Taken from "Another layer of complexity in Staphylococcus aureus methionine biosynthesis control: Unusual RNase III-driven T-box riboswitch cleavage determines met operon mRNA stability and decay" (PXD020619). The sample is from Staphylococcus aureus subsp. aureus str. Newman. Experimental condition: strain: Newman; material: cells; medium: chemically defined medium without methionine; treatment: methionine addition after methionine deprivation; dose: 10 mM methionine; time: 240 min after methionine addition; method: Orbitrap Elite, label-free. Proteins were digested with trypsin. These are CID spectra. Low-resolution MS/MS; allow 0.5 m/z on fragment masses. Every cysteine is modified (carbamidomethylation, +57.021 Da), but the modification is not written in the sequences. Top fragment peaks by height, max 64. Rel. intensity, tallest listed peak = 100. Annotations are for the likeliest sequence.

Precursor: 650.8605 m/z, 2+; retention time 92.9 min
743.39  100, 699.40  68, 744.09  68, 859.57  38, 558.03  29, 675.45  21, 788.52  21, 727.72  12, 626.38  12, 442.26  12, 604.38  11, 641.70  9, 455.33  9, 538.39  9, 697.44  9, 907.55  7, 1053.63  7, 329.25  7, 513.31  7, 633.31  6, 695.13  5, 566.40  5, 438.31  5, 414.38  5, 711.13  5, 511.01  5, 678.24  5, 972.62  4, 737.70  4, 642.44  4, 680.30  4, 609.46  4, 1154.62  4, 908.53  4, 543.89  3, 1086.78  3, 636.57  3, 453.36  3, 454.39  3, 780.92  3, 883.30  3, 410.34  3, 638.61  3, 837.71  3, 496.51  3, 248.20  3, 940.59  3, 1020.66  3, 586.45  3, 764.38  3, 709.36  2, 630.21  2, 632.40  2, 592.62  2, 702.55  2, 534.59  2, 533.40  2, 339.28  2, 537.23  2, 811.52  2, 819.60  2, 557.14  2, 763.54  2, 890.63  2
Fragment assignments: 248.20 = y2+, 329.25 = b3+, 414.38 = a4+, 442.26 = b4+, 513.31 = b5+, 543.89 = y10++, 586.45 = y5-H2O+, 604.38 = y5+, 609.46 = b6-NH3+, 626.38 = b6+, 641.70 = precursor-H2O++, 675.45 = y6+, 697.44 = b7+, 788.52 = y7+, 811.52 = b8+, 859.57 = y8+, 940.59 = b9+, 972.62 = y9+, 1053.63 = b10+, 1086.78 = y10+, 1154.62 = b11+
Rank 1: DVNIALANELTK 99%
PTMs: none
Formula: C56H97N15O20
Theoretical neutral mass: 1299.7034 Da
Precursor mass error: +2.3 ppm
Matched intensity: 31%
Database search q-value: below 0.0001
Species: Staphylococcus aureus
Stretches of unproven order: D1-V2